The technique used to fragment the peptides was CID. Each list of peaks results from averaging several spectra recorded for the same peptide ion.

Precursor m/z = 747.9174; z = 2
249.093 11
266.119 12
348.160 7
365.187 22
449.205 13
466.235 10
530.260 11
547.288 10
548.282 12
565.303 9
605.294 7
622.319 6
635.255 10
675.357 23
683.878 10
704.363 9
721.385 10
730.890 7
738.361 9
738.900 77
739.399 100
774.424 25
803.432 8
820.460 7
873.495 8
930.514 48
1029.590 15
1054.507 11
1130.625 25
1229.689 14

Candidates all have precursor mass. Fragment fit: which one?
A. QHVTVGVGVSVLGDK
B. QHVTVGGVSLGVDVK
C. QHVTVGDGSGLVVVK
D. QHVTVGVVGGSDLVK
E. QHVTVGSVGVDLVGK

Choice D, QHVTVGVVGGSDLVK. Totals of matched b and y ions: 13 for A, 11 for B, 11 for C, 15 for D and 11 for E.

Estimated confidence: 99%
Fragment ions:
249.093  b2-NH3
266.119  b2
348.160  b3-NH3
365.187  b3
449.205  b4-NH3
466.235  b4
547.288  b5-H2O
548.282  b5-NH3
565.303  b5
605.294  b6-NH3
622.319  b6
675.357  y7
683.878  y14++
704.363  b7-NH3
721.385  b7
738.900  precursor-H2O++
739.399  precursor-NH3++
774.424  y8
803.432  b8-NH3
820.460  b8
873.495  y9
930.514  y10
1029.590  y11
1130.625  y12
1229.689  y13